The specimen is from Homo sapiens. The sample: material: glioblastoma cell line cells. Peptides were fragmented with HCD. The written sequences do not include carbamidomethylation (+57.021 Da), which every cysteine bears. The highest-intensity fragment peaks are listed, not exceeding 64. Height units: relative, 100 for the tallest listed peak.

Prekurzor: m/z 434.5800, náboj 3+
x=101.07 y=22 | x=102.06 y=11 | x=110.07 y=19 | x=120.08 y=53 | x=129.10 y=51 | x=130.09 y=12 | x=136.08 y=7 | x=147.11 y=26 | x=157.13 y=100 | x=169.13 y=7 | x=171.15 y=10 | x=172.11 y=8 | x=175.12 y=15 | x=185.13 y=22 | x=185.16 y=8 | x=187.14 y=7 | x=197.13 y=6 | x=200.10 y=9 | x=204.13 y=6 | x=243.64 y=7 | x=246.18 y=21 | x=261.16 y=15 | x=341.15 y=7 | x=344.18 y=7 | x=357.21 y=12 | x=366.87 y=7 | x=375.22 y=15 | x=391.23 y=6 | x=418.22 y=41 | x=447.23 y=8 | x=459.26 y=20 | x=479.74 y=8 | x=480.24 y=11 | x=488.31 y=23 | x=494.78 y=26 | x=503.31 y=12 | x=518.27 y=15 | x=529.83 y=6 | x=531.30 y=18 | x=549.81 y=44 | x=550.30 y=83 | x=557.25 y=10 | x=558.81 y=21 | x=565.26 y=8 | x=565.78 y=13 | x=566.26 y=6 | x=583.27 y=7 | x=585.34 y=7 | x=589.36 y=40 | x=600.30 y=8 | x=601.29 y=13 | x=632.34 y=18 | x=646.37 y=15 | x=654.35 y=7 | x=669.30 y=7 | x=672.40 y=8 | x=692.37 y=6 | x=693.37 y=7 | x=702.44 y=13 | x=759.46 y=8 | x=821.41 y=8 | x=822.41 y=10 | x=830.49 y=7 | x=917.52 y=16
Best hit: ALQ[Deamidated]ASALKAWGGK - 0.70; or ALQASALKAWGGK isolated at M+1 - 0.25
Deamidation and a 13C precursor both add about 1 Da.
Protein: Fructose-bisphosphate aldolase A (ALDOA, P04075); Species: Homo sapiens
Matched peaks (best match): a2+ (157.13) | y11-H2O++ (550.30) | y1-H2O+ (129.10) | y10++ (494.78) | y1+ (147.11) | b2+ (185.13) | y9++ (459.26) | y9+ (917.52) | y5+ (518.27) | y6+ (646.37) | y3+ (261.16) | y1-NH3+ (130.09) | y4+ (447.23) | y7+ (759.46) | y8+ (830.49) | y2+ (204.13)
Probable second peptide in the scan: NEDKILTIEVK (3+, m/z 434.58): y2+ (246.18) | y3+ (375.22) | y4+ (488.31) | y5+ (589.36) | b5+ (600.30) | y6+ (702.44)